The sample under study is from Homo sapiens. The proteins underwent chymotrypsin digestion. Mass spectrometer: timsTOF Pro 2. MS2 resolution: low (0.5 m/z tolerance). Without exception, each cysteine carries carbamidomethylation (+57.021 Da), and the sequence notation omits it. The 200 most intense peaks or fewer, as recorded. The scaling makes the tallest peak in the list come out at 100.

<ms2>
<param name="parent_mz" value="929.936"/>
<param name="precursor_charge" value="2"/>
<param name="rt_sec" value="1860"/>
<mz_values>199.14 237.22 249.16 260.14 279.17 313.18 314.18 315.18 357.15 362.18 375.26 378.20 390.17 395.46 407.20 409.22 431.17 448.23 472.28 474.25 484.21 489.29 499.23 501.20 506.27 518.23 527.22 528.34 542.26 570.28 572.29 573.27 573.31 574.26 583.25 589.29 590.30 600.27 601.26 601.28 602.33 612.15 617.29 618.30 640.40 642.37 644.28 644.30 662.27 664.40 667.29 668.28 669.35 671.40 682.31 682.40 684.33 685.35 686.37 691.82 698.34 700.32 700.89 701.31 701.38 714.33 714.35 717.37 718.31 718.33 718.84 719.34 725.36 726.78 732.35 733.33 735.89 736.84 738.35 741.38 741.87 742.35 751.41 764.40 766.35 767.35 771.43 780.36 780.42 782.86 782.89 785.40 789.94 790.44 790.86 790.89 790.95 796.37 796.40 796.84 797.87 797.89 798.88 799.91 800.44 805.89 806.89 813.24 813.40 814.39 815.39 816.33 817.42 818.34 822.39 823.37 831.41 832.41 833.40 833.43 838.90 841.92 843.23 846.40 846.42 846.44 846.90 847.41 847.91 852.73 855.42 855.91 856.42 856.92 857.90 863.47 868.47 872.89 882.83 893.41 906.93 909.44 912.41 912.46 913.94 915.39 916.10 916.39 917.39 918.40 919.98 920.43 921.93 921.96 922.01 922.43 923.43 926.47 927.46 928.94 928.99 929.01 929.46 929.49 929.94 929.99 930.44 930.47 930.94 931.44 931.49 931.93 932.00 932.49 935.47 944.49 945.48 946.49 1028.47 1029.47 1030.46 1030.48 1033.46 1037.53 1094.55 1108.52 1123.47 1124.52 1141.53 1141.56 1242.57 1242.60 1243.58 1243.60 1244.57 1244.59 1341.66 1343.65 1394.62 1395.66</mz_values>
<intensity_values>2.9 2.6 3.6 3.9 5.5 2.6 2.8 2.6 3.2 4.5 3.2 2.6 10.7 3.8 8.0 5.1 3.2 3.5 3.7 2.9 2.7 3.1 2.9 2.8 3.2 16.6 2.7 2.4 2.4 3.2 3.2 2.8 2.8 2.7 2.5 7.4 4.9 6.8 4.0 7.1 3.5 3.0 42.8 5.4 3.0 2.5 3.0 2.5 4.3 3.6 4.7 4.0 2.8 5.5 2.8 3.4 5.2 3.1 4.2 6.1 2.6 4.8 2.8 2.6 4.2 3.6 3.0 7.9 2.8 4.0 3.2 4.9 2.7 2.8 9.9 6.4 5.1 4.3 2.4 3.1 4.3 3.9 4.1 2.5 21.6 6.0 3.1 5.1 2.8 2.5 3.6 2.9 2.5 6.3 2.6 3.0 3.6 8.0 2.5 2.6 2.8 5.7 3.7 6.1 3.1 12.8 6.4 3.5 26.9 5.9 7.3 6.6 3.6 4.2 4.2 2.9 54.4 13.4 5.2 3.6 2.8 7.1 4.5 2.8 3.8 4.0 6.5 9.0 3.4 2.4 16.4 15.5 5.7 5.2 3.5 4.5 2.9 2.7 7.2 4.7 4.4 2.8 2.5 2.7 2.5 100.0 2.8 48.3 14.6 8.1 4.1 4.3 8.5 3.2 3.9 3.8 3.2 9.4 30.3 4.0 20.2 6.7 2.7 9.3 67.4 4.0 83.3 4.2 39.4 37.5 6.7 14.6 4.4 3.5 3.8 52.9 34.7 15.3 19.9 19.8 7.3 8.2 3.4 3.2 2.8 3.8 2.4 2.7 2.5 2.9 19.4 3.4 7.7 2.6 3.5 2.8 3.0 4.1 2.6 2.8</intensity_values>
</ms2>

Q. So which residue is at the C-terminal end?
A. It is methionine (M).

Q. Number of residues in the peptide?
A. 17 amino acid residues.

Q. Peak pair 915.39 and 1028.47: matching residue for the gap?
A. That is a gap of 113.08, so it matches leucine or isoleucine (L/I) (residue mass 113.08).

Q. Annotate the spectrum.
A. y2+ = 249.16 | a4+ = 362.18 | y3+ = 378.20 | b4+ = 390.17 | b5-NH3+ = 501.20 | b5+ = 518.23 | a6+ = 589.29 | b6-NH3+ = 600.27 | b6+ = 617.29 | b6+ isotope = 618.30 | b7-H2O+ = 700.32 | y6+ = 717.37 | b15++ = 805.89 | b8-H2O+ = 813.40 | y7+ = 818.34 | b8+ = 831.41 | b8+ isotope = 832.41 | b16++ = 855.42 | y8+ = 915.39 | b9-H2O+ = 926.47 | b9-NH3+ = 927.46 | b9+ = 944.49 | b9+ isotope = 945.48 | y9+ = 1028.47 | y10+ = 1141.56 | y11+ = 1242.57 | y12+ = 1341.66 | b13+ = 1394.62 | b13+ isotope = 1395.66

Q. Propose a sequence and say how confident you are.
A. GSNMQVTLIPTHDSEVM
Confidence: 0.99

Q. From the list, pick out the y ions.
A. y2, y3, y6, y7, y8, y9, y10, y11 and y12.